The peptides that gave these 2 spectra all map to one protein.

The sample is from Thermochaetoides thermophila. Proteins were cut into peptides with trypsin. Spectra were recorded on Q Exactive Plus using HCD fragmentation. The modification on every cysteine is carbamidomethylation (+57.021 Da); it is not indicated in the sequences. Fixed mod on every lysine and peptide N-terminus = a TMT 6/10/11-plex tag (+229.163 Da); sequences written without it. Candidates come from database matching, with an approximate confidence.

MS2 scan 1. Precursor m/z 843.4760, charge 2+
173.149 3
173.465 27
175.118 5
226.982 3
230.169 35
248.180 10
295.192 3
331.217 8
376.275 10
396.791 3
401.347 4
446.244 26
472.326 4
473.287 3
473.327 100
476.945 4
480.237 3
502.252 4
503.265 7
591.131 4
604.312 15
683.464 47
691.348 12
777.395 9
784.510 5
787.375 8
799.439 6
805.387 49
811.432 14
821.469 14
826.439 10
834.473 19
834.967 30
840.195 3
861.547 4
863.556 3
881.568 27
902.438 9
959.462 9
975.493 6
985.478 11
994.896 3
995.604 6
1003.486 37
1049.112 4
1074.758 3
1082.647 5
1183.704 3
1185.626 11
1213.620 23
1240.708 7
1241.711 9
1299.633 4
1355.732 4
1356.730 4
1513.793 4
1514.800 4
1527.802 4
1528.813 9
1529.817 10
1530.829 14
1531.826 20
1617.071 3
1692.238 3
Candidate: TDGTSNPTPLPK
Confidence: 99%
Could also be: n/a
Peak labels:
230.169  whole tag
331.217  b1
376.275  y1
446.244  b2
473.327  y2
503.265  b3
604.312  b4
683.464  y4
691.348  b5
777.395  a6
784.510  y5
787.375  b6-H2O
805.387  b6
834.473  precursor-H2O++
834.967  precursor-NH3++
863.556  y6-H2O
881.568  y6
902.438  b7
975.493  a8
985.478  b8-H2O
995.604  y7
1003.486  b8
1082.647  y8
1185.626  a10
1213.620  b10
1240.708  y10
1241.711  y10 iso1
1355.732  y11
1356.730  y11 iso1

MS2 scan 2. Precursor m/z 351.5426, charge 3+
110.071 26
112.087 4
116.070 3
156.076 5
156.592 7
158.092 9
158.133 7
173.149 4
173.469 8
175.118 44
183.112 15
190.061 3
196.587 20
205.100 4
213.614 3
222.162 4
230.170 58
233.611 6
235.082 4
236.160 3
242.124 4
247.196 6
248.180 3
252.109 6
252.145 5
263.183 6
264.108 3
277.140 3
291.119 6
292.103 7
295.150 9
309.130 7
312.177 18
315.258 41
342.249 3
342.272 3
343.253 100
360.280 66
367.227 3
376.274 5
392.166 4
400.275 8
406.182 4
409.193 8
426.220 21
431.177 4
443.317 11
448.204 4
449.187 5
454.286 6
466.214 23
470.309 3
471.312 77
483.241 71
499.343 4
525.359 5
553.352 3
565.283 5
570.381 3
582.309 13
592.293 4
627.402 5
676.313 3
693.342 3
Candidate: IQVGNHR
Confidence: 99%
Could also be: n/a
Peak labels:
110.071  imm H
112.087  imm R-NH3
156.592  y2++
158.092  y1-NH3
175.118  y1
205.100  y3-NH3++
213.614  y3++
230.170  whole tag
233.611  y4-NH3++
242.124  y4++
252.109  int. NH
295.150  y2-NH3
309.130  int. GNH
312.177  y2
315.258  a1
343.253  b1
409.193  y3-NH3
426.220  y3
443.317  a2
454.286  b2-NH3
466.214  y4-NH3
471.312  b2
483.241  y4
553.352  b3-NH3
565.283  y5-NH3
570.381  b3
582.309  y5
627.402  b4
693.342  y6-NH3

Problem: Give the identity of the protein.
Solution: non-specific serine/threonine protein kinase (CTHT_0024900, G0S5N5, Chaetomium thermophilum).

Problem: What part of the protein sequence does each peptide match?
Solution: IQVGNHR (60-66), TDGTSNPTPLPK (851-862).

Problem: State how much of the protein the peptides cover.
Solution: Together they cover 19 out of 1102 residues (2%).